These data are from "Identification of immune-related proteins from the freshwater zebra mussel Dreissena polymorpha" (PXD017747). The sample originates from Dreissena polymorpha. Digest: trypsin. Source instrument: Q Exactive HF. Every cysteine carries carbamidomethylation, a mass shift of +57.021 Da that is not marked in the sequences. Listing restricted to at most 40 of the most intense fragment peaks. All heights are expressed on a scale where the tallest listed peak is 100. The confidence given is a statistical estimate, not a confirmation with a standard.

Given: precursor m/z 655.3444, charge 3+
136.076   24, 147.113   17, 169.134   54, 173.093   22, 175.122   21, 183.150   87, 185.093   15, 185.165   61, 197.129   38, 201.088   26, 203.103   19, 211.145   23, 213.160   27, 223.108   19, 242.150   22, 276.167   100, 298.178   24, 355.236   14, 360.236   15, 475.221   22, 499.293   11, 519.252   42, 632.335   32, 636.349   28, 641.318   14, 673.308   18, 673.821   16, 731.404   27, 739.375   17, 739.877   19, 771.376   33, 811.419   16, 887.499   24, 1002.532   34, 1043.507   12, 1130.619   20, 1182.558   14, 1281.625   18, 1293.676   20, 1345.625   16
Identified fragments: y1+ (147.113), y3+ (360.236), y5+ (636.349), y10+ (1182.558), y11+ (1345.625), y11++ (673.308), y13++ (771.376), b2+ (213.160), y11-CH4SO+ (1281.625), y11-CH4SO++ (641.318), y13-CH4SO++ (739.375), a2+ (185.165), int. PVYD (475.221), imm(Y) (136.076), y13-CH4SO++ isotope (739.877)
Assignment: IVPIPVYDAM[+15.9949]NVFEGRK, 90%
Modifications: oxidation on M10
Monoisotopic mass: 1963.0237 Da
Error: -6.3 ppm
Intensity explained: 32%
Protein match: ALIX V-shaped domain-containing protein (DPMN_056792, A0A9D4HTJ0)
Protein's organism: Dreissena polymorpha
Observed mass: 1963.011 Da
Order not fixed by the main ion series: I1-V2, P3-I4, P5-V6, D8-V12, F13-E14, G15-R16